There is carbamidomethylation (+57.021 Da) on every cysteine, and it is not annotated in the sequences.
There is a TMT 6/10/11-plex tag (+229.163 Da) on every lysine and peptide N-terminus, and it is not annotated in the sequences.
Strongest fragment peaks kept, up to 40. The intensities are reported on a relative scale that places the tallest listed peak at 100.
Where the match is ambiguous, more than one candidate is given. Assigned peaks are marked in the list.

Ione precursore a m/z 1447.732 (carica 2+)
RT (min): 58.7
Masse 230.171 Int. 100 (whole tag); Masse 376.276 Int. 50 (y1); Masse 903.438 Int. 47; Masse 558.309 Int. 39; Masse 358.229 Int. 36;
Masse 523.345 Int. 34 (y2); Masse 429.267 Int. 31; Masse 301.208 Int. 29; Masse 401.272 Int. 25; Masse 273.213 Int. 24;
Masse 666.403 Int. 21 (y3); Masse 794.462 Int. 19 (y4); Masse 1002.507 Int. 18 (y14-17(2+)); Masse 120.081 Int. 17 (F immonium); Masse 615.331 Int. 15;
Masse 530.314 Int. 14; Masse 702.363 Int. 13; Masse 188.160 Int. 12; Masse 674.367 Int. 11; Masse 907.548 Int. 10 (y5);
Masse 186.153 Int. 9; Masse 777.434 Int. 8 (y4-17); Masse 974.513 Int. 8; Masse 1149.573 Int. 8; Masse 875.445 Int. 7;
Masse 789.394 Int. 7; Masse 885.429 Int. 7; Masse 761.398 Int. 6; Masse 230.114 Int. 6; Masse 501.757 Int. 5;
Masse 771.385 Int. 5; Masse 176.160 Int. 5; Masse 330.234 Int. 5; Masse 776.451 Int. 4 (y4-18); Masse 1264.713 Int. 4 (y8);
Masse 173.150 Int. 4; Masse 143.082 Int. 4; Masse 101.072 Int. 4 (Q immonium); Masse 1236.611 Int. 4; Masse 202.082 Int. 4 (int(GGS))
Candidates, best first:
1. IEGGSSNVFSM[Oxidation]FEQTQIQE[Methyl]FK	40%
Measured neutral mass: 2893.449 Da

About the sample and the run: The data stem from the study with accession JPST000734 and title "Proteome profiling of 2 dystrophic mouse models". The sample was prepared from Mus musculus. The sample: strain: C57BL/6 background; material: tibialis anterior muscle; health: mixed: healthy and Duchenne muscular dystrophy models; multiplexed genotypes: wild type, mdx, mdx52 (3 mice each); fraction: IEF fraction 32. The proteins had been digested by trypsin. The measurements used Q Exactive as the mass spectrometer and HCD for fragmentation.